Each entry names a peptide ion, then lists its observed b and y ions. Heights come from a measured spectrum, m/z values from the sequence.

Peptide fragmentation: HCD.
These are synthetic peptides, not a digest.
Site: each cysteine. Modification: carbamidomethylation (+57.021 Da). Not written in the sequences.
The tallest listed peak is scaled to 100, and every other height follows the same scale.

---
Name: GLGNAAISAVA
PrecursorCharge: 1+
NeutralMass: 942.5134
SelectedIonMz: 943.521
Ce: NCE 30
m_z: [171.11,228.13,342.18,413.21,484.25,597.34,684.37,755.40,854.47]
y: [19,13,21,85,100,79,28,62,28]
label: ["b2","b3","b4","b5","b6","b7","b8","b9","b10"]

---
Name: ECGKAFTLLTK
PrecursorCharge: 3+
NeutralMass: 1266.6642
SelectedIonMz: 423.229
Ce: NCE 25
m_z: [147.11,181.13,237.67,248.16,288.19,290.08,361.24,361.73,461.29,474.33,489.80,569.82,575.38,722.44,793.48,907.43]
y: [34,6,12,52,15,1,100,6,9,75,67,28,81,16,21,1]
label: ["y1","y3(2+)","y4(2+)","y2","y5(2+)","b2","y3","y6(2+)","y8(2+)","y4","y9(2+)","y10(2+)","y5","y6","y7","b8"]

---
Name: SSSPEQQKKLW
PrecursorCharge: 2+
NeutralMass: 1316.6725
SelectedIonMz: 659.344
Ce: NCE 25
m_z: [175.07,205.10,262.10,318.18,446.28,480.27,488.20,500.76,528.80,557.30,572.31,574.37,615.83,616.26,702.43,744.32,830.49,872.41,959.53,1000.51,1056.58,1113.59,1143.62]
y: [5,13,2,23,11,2,3,10,100,91,56,7,10,1,6,4,6,3,4,19,17,6,4]
label: ["b2","y1","b3","y2","y3","y7(2+)","b5","b9(2+)","y8(2+)","b10(2+)","y9(2+)","y4","y10(2+)","b6","y5","b7","y6","b8","y7","b9","y8","b10","y9"]

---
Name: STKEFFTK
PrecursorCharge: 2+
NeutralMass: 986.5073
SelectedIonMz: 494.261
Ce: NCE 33
m_z: [147.11,189.09,248.16,395.23,400.22,446.22,450.74,542.30,593.29,740.36,799.43]
y: [100,24,53,32,10,8,6,56,12,8,16]
label: ["y1","b2","y2","y3","y6(2+)","b4","y7(2+)","y4","b5","b6","y6"]

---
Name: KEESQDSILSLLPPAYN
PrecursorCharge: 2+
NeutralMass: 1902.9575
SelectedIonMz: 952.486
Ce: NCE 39
m_z: [133.06,258.14,296.12,367.16,387.19,464.21,474.22,561.27,602.28,717.30,804.34,917.42,1030.51,1117.54,1230.62]
y: [7,2,22,2,3,27,2,100,3,5,4,7,3,3,3]
label: ["y1","b2","y2","y3","b3","y4","b4","y5","b5","b6","b7","b8","b9","b10","b11"]

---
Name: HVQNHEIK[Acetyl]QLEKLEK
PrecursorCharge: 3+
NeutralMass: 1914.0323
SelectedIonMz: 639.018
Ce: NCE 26
m_z: [147.11,237.13,373.17,389.24,429.71,514.77,578.80,585.86,635.34,699.86,718.91,763.91,820.45,839.96,884.97,887.52,889.49,1057.63,1170.71]
y: [19,40,90,12,15,44,49,15,13,39,13,13,14,100,52,20,38,12,14]
label: ["y1","b2","b6(2+)","y3","b7(2+)","b8(2+)","b9(2+)","y9(2+)","b10(2+)","b11(2+)","y11(2+)","b12(2+)","b13(2+)","y13(2+)","b14(2+)","y7","y14(2+)","y8","y9"]

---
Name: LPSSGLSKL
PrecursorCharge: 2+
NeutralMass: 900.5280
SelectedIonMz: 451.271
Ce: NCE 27
m_z: [132.10,211.14,260.20,298.18,347.23,385.72,394.73,517.33,555.31,604.37,642.35,691.40,770.44,788.45]
y: [4,8,2,2,2,5,100,4,2,7,3,31,4,29]
label: ["y1","b2","y2","b3","y3","b8(2+)","y8(2+)","y5","b6","y6","b7","y7","b8","y8"]

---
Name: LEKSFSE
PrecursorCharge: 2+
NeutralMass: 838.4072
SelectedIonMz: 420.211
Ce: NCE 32
m_z: [148.06,235.09,243.13,382.16,458.26,597.29,605.33,726.33]
y: [97,67,32,14,10,100,11,84]
label: ["y1","y2","b2","y3","b4","y5","b5","y6"]

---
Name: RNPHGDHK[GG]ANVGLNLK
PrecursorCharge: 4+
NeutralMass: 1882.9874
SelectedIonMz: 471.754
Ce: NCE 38
m_z: [147.11,244.17,253.14,260.20,271.15,281.65,339.16,368.20,374.24,376.52,407.69,414.53,487.32,505.26,528.76,544.35,562.28,564.28,621.30,643.41,670.83,677.31,690.37,699.34,757.46,814.37,828.49]
y: [70,4,12,35,43,5,25,21,40,6,48,7,14,29,23,100,14,44,30,21,7,90,8,17,19,29,16]
label: ["y1","y4(2+)","b4(2+)","y2","b2","b5(2+)","b6(2+)","b3","y3","b9(3+)","b7(2+)","b10(3+)","y4","b4","b8(2+)","y5","b5","b9(2+)","b10(2+)","y6","b11(2+)","b6","y12(2+)","b12(2+)","y7","b7","y8"]

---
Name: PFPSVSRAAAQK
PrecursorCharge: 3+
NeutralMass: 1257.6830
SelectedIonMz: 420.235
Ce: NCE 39
m_z: [147.11,245.13,275.17,342.18,346.21,386.21,415.75,417.25,421.73,457.25,459.26,488.28,507.79,581.32,731.42,771.41,830.48,842.45,917.52,1014.57]
y: [92,64,14,2,18,3,10,8,2,7,39,8,88,11,39,30,37,12,100,6]
label: ["y1","b2","y2","b3","y3","b7(2+)","y8(2+)","y4","b8(2+)","b9(2+)","y9(2+)","y5","y10(2+)","y11(2+)","y7","b7","y8","b8","y9","y10"]